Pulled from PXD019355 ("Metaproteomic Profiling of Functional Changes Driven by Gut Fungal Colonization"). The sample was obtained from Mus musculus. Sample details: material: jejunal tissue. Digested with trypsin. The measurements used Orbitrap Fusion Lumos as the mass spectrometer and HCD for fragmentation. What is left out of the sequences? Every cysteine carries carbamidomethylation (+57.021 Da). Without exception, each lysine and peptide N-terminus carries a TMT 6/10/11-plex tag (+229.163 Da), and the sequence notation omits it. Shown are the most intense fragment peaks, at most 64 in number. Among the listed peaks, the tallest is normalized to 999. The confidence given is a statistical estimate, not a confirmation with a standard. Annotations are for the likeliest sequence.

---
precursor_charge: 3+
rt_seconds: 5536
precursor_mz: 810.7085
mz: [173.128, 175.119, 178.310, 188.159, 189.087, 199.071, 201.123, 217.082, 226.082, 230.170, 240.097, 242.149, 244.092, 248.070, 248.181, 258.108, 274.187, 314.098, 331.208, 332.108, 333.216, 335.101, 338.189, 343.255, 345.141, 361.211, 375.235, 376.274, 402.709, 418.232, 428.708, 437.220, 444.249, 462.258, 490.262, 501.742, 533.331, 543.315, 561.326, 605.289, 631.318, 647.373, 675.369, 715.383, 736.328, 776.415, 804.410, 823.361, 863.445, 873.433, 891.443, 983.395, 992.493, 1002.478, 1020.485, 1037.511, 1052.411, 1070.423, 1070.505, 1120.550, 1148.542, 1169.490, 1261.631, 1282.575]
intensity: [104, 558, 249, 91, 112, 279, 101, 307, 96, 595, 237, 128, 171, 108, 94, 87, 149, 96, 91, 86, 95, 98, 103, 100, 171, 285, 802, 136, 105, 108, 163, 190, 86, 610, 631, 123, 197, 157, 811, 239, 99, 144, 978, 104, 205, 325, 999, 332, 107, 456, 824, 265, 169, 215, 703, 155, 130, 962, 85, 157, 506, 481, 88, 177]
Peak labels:
175.12 y1 +R
274.19 y2 +V
375.24 y3 +T
490.26 y4 +D
605.29 y5 +D
736.33 y6 +M
823.36 y7 +S
983.40 y8 +C
1070.42 y9 +S
1169.49 y10 +V
1282.58 y11 +L
361.21 b1 +M
462.26 b2 +T
561.33 b3 +V
675.37 b4 +N
804.41 b5 +E
891.44 b6 +S
1020.49 b7 +E
1148.54 b8 +Q
1261.63 b9 +L
1052.41 y9-H2O
444.25 b2-H2O
543.32 b3-H2O
873.43 b6-H2O
1002.48 b7-H2O
333.22 a1
533.33 a3
647.37 a4
776.42 a5
863.45 a6
992.49 a7
1120.55 a8
173.13 int TV-CO
189.09 int ES-CO
199.07 int ES-H2O
201.12 int TV
217.08 int ES
226.08 int NE-H2O
240.10 int EQ-H2O
242.15 int QL
244.09 int NE
248.07 int SC
258.11 int EQ
314.10 int DDT-H2O
332.11 int DDT
335.10 int SCS
345.14 int SEQ
230.17 intact tag
Putative IDs:
1) MTVNESEQLVSCSMDDTVR - very strong
Elemental formula: C94[13C]4H165N26[15N]O38S3
Theoretical neutral mass: 2429.1076 Da
Mass error: -1.6 ppm
Explained intensity: 89%
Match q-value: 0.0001
Protein: WD repeat-containing protein 1 (Wdr1, O88342)
Taxon: Mus musculus
Measured neutral mass: 2429.104 Da
Order not fixed by the main ion series: none